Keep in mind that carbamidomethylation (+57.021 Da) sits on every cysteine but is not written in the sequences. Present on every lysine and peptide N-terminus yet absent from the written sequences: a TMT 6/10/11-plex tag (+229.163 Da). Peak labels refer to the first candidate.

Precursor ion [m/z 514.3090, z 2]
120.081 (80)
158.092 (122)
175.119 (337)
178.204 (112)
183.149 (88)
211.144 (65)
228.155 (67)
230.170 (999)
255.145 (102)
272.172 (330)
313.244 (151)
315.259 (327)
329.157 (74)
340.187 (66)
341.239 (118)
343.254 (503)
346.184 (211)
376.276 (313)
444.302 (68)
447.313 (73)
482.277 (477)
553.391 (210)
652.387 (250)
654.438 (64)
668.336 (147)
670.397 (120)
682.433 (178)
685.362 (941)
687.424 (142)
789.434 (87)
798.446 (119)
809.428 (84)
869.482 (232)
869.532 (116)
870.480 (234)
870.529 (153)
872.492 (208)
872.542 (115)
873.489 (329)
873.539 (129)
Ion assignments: [(175.12, "y1"), (346.18, "y3"), (685.36, "y6"), (343.25, "b1"), (553.39, "b3"), (682.43, "b4"), (158.09, "y1-NH3"), (329.16, "y3-NH3"), (668.34, "y6-NH3"), (315.26, "a1"), (654.44, "a4"), (340.19, "internal PLE"), (230.17, "cleaved tag")]
Possible peptides:
- LPLENGR | 90%
Chemical formula: C42[13C]4H79N12[15N]O13 | Bonds covered: 4 of 6 | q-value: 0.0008 | Taxon: Mus musculus | Precursor neutral mass: 1026.603 Da | Order taken from the database: P2-L3, N5-G6

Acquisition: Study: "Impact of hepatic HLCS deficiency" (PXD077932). Organism: Mus musculus. Conditions of this sample: run type: fraction series; material: liver; genotype: Hlcs floxed; time: 24 h fasted; tmt mix: eGFP-injected control and iCre-injected Hlcs liver knockout; fraction: 1. Peptides were produced with trypsin as the protease. Recorded with HCD fragmentation (instrument: Orbitrap Fusion Lumos).